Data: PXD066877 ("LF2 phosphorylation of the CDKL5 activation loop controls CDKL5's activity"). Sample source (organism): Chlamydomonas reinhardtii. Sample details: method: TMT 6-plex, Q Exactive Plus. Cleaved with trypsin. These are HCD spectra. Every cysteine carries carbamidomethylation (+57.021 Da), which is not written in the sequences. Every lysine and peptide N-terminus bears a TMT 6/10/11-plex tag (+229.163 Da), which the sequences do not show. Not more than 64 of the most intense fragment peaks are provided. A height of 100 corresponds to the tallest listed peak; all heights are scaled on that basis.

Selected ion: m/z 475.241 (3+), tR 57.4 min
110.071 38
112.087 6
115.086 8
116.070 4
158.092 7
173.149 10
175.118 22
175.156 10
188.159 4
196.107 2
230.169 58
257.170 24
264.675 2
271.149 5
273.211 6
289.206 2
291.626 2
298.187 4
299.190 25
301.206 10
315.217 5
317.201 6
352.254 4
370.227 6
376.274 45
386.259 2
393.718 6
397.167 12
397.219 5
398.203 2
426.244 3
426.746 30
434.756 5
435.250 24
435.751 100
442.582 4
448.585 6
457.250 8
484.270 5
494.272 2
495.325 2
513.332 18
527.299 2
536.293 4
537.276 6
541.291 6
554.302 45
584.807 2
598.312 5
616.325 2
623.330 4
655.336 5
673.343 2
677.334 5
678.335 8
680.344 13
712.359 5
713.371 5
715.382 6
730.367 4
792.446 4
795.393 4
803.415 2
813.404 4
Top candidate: AS[Phospho]GGGGGGTHK
Confidence in the match: 99%
Mods: phosphorylation on S2; Calculated mass: 1422.7022 Da; From protein: Uridine kinase (CHLRE_13g573800v5, A0A2K3CZU9); Protein positions: 3-13; Measured neutral mass: 1422.701 Da; Residues the ladder does not order: S2-T9
Peaks accounted for:
376.274,y1
513.332,y2
257.170,y2^2
301.206,b1
495.325,y2-H2O
370.227,b2-H3PO4
484.270,b4-H3PO4
541.291,b5-H3PO4
598.312,b6-H3PO4
655.336,b7-H3PO4
712.359,b8-H3PO4
813.404,b9-H3PO4
273.211,a1
442.582,precursor-H3PO4^3
110.071,H immonium
230.169,cleaved tag